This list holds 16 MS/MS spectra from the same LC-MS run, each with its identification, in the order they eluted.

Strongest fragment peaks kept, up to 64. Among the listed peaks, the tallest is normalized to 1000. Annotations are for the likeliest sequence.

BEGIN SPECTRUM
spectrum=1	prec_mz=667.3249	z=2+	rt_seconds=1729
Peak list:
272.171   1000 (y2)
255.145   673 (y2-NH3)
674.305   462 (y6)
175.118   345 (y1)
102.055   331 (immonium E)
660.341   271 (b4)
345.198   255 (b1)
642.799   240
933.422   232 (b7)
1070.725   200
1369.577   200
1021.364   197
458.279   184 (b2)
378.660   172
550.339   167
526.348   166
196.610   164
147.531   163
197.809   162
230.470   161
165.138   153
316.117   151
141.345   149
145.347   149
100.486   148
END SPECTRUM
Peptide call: (+229.16)-DLSDSGEEPR
Confidence: secure, 99%
Source protein: Ran-binding protein 3 (RANBP3, A0A5F9CBB6) | Residues: 132-141 | Measured neutral mass: 1332.635 Da

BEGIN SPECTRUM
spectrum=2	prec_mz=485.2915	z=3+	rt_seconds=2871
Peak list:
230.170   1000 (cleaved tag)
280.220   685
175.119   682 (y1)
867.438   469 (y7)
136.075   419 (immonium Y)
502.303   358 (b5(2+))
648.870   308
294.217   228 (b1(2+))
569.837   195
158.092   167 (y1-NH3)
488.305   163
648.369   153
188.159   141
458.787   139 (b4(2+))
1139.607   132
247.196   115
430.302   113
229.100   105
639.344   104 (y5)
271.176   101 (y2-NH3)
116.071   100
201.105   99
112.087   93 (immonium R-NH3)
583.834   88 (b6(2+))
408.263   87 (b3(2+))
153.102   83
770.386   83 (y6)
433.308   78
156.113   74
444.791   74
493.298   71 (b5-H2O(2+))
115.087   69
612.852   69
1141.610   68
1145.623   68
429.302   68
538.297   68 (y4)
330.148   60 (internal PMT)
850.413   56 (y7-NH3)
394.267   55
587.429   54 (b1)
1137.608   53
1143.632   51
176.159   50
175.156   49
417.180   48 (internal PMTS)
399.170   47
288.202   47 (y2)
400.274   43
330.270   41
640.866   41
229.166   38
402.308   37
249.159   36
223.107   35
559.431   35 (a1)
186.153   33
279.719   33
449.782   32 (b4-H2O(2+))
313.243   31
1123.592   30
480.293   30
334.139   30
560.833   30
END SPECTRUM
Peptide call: (+229.16)-K(+229.16)PMTSYLR
Confidence: secure, 99%
Source protein: Transcription factor A, mitochondrial (TFAM, G1T7C0) | Residues: 85-92 | Measured neutral mass: 1452.853 Da

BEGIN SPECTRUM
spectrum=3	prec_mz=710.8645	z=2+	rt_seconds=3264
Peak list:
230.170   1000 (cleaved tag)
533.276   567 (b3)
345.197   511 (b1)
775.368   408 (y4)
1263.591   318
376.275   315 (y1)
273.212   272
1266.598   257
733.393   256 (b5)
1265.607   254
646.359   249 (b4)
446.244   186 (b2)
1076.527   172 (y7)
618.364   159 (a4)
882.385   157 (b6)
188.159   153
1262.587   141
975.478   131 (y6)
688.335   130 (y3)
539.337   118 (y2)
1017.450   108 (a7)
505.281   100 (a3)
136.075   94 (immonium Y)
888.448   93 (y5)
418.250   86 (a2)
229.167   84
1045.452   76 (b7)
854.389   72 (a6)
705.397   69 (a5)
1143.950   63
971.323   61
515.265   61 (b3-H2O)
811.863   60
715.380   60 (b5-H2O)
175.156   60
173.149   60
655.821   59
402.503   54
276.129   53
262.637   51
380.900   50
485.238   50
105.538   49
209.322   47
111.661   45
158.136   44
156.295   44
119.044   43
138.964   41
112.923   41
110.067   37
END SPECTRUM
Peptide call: (+229.16)-DTSISC(+45.99)YK(+229.16)
Confidence: secure, 99%
Source protein: FERM domain containing kindlin 2 (FERMT2, A0A5F9C207) | Residues: 402-409 | Measured neutral mass: 1419.714 Da

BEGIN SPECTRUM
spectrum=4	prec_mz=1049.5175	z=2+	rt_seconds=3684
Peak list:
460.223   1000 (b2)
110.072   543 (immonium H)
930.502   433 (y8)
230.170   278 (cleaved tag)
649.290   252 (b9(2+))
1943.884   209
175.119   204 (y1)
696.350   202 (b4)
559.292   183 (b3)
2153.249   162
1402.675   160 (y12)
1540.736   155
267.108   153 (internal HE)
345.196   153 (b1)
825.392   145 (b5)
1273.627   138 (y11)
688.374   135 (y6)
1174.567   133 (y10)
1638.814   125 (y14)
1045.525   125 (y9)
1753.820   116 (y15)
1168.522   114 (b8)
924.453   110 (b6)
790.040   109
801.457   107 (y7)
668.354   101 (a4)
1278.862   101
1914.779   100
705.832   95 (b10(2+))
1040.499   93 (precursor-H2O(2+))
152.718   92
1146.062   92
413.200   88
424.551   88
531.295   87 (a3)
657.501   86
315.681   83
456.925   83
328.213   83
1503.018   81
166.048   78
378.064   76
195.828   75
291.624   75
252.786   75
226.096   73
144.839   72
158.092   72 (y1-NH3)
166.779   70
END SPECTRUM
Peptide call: (+229.16)-DDVHEVEDELAQQVSR
Confidence: secure, 99%
Source protein: Adducin 3 (ADD3, U3KMQ6) | Residues: 632-647 | Measured neutral mass: 2097.020 Da

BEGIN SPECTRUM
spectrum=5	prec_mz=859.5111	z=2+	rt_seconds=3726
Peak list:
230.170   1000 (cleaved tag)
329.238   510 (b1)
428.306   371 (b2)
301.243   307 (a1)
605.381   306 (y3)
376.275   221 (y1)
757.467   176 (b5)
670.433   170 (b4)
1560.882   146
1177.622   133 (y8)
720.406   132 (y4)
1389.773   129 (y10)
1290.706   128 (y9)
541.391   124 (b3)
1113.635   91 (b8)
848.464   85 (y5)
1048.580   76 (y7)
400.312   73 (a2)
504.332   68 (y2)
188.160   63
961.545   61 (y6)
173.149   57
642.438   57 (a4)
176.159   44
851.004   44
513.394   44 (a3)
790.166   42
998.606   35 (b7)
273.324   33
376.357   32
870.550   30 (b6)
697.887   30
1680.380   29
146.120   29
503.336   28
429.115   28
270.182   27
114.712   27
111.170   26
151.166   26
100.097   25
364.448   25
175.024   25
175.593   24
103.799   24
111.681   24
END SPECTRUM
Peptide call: (+229.16)-VVIESLQDTQK(+229.16)
Confidence: secure, 99%
Source protein: Collagen alpha-1(XIV) chain (COL14A1, G1T933) | Residues: 950-960 | Measured neutral mass: 1717.008 Da

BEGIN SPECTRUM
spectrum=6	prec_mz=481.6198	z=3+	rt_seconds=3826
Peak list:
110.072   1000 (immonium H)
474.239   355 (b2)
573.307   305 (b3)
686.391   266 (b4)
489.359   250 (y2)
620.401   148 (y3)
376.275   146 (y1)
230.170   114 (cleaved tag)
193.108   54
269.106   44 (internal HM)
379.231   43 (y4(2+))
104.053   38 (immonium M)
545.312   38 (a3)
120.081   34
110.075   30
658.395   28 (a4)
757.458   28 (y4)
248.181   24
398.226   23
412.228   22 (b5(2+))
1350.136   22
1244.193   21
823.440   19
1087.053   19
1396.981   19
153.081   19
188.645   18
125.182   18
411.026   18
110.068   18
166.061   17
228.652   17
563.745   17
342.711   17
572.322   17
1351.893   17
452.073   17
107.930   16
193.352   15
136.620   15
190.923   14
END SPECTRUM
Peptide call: (+229.16)-EDVIHMLK(+229.16)
Confidence: secure, 99%
Source protein: Filamin A interacting protein 1 (FILIP1, A0A5F9D861) | Residues: 188-195 | Measured neutral mass: 1441.838 Da

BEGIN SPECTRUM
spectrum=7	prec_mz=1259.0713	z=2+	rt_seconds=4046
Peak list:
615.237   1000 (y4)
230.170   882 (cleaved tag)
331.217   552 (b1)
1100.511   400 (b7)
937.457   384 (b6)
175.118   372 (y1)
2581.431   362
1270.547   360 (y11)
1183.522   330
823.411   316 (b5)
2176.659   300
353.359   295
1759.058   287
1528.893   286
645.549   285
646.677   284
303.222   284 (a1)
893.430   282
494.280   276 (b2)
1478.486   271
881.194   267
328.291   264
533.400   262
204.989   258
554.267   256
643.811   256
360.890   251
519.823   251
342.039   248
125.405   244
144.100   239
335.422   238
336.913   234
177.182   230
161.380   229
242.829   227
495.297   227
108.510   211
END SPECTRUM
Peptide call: (+229.16)-TYSNQNYFPVGSTVDYQC(+45.99)R
Confidence: probable, 90%
Measured neutral mass: 2516.128 Da

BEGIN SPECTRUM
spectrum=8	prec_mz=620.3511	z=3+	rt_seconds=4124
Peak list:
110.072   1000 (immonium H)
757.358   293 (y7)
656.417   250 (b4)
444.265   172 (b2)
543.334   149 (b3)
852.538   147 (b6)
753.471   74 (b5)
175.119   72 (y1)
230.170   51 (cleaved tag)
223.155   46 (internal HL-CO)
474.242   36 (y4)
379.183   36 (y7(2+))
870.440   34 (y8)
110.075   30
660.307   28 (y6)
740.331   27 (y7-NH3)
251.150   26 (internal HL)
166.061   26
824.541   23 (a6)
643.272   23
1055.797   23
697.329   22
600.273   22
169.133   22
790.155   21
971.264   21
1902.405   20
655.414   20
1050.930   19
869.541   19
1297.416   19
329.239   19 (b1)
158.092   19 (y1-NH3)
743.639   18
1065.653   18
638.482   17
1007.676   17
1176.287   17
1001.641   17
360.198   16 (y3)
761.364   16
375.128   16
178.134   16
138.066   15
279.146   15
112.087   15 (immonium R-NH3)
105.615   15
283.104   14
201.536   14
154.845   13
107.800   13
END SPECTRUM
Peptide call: (+229.16)-VDVLPVHLPGENGQR
Confidence: secure, 99%
Source protein: Fibronectin (FN1, Q28749) | Residues: 889-903 | Measured neutral mass: 1858.031 Da

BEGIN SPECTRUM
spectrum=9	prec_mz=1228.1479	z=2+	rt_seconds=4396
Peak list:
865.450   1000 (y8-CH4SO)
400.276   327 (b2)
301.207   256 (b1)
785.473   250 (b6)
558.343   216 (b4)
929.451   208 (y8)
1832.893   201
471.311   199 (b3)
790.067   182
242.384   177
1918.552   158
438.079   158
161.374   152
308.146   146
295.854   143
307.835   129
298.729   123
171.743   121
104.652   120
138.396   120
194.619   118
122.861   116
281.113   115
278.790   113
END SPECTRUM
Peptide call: (+229.16)-AVASLNTPFIPADPNVPAM(+15.99)ER
Confidence: probable, 90%
Source protein: ADAM metallopeptidase domain 2 (ADAM2, A0A5F9DME9) | Residues: 412-432 | Measured neutral mass: 2454.281 Da

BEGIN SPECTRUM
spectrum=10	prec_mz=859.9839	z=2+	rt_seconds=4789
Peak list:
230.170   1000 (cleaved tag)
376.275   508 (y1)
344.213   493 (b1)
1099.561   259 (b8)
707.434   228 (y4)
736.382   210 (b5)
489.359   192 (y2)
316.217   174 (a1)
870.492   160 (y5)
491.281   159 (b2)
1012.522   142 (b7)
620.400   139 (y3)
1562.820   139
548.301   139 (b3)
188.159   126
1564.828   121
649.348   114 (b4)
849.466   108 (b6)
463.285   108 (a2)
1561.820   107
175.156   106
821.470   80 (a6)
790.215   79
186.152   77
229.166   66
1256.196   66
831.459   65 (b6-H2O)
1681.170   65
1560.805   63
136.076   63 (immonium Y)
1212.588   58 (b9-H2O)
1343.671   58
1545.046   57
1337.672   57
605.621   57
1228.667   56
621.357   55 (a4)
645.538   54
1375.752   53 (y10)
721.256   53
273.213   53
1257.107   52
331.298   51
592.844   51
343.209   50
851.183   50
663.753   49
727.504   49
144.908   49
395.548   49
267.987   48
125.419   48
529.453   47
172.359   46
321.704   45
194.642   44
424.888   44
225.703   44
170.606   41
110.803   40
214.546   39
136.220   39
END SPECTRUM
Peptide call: (+229.16)-NFGTSLYSMIK(+229.16)
Confidence: secure, 99%
Source protein: Annexin (ANXA5, G1TED6) | Residues: 291-301 | Measured neutral mass: 1717.953 Da

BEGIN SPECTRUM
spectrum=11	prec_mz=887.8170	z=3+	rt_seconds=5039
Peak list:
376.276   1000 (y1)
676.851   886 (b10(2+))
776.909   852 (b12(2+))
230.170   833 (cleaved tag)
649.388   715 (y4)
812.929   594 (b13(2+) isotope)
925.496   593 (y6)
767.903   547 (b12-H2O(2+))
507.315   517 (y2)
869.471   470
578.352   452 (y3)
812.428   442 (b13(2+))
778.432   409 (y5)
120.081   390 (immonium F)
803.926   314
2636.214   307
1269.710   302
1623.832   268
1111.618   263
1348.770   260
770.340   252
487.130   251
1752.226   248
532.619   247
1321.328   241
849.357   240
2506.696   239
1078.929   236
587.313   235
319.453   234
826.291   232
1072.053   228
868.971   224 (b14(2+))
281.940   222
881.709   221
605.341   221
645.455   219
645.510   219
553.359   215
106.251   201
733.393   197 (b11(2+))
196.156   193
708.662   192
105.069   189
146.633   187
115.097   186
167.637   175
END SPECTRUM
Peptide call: (+229.16)-LAPRPQSEEDLSALFEAAMK(+229.16)
Confidence: secure, 99%
Source protein: Hydroxyacid-oxoacid transhydrogenase, mitochondrial (ADHFE1, G1SUY8) | Residues: 374-393 | Measured neutral mass: 2660.429 Da

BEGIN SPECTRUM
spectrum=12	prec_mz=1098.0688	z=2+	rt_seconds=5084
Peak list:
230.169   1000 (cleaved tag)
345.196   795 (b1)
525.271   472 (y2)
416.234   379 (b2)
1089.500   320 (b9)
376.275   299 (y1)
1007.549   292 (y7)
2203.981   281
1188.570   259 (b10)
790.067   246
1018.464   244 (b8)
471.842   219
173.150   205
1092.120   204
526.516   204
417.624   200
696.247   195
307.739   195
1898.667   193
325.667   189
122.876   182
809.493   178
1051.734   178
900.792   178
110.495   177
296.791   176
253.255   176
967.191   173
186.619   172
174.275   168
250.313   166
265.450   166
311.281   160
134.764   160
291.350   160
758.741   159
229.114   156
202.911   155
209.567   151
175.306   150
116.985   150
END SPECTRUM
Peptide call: (+229.16)-DAPEGGFDAVLQAAVC(+45.99)K(+229.16)
Confidence: probable, 90%
Source protein: Integrin beta (ITGB5, G1T7R4) | Residues: 244-260 | Measured neutral mass: 2194.123 Da

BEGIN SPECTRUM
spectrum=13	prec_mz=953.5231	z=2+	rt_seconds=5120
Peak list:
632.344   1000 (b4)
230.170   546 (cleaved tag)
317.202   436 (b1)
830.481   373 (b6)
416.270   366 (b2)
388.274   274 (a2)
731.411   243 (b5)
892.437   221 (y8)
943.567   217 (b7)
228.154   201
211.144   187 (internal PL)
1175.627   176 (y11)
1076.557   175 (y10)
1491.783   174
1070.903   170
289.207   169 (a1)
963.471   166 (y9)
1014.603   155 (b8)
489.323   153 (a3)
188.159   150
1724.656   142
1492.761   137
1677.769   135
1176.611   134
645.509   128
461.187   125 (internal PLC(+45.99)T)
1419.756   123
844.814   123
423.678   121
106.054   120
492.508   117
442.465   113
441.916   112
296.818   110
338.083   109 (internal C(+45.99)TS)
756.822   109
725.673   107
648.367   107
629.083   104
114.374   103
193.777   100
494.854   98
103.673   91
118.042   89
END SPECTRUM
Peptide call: (+229.16)-SVTDVVIAPLC(+45.99)TSIGR
Confidence: probable, 90%
Source protein: Caveolin (CAV2, G1T7J8) | Residues: 135-150 | Measured neutral mass: 1905.032 Da

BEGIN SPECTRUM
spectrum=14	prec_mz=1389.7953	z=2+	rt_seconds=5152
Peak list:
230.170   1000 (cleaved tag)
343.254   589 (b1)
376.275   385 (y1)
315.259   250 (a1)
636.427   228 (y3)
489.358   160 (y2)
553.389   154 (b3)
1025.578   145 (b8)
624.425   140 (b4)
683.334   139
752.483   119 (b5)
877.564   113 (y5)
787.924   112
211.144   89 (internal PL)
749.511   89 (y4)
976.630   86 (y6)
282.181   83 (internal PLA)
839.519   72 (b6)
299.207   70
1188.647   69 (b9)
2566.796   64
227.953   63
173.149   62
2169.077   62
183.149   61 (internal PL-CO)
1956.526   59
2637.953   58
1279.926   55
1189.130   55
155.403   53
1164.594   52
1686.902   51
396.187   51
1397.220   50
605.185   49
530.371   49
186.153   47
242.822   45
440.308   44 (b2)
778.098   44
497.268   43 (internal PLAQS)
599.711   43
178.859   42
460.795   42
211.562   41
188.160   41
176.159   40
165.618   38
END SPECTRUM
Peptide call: (+229.16)-LPLAQSADYGTNLQTVQLFIK(+229.16)
Confidence: secure, 99%
Source protein: Spectrin beta chain (SPTB, G1SD01) | Residues: 1452-1472 | Measured neutral mass: 2777.576 Da

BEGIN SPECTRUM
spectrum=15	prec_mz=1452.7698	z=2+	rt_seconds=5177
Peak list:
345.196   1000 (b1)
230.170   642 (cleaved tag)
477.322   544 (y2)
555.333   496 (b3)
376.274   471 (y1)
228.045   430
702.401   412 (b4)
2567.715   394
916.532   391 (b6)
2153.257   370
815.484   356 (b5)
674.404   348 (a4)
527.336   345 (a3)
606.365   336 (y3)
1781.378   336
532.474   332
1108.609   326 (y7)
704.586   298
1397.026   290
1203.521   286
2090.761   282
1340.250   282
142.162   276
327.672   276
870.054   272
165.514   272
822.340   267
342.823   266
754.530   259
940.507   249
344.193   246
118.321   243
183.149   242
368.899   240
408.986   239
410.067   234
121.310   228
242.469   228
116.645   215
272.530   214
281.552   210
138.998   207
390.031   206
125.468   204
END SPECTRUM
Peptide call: (+229.16)-DPLFLTGVTFPSEYPIYEETK(+229.16)
Confidence: probable, 90%
Source protein: phosphatidylinositol-3,4-bisphosphate 4-phosphatase (INPP4B, A0A5F9DH82) | Residues: 88-108 | Measured neutral mass: 2903.525 Da

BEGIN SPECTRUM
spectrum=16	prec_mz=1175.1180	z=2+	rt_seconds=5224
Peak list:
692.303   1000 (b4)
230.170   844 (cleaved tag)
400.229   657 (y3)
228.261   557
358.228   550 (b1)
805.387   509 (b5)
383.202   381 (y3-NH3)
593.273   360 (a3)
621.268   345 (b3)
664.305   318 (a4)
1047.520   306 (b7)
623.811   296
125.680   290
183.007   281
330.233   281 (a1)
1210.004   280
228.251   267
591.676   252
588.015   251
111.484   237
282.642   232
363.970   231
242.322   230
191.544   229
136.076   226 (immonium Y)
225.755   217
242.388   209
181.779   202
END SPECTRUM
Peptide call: (+229.16)-QNC(+45.99)ALLEQAYAVVSALPQR
Confidence: probable, 90%
Source protein: Uncharacterized protein (G1T1I5) | Residues: 87-105 | Measured neutral mass: 2348.221 Da

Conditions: The sample was taken from Oryctolagus cuniculus. The study tests whether microflow LC-MS/MS can replace nanoflow LC-MS/MS for deep TMT-based proteomics, applied to rabbit left ventricular myocardium from severe daunorubicin-induced cardiomyopathy. Three daunorubicin-treated and three saline control rabbits were TMT-labelled, pooled, and analysed after 1D or 2D (high-pH fractionation) separation. Conditions of this sample: strain: New Zealand White; material: left ventricular myocardium; tmt channels: daunorubicin-treated and saline control, 3 animals each. Protease used: trypsin. Setup: Q Exactive, HCD.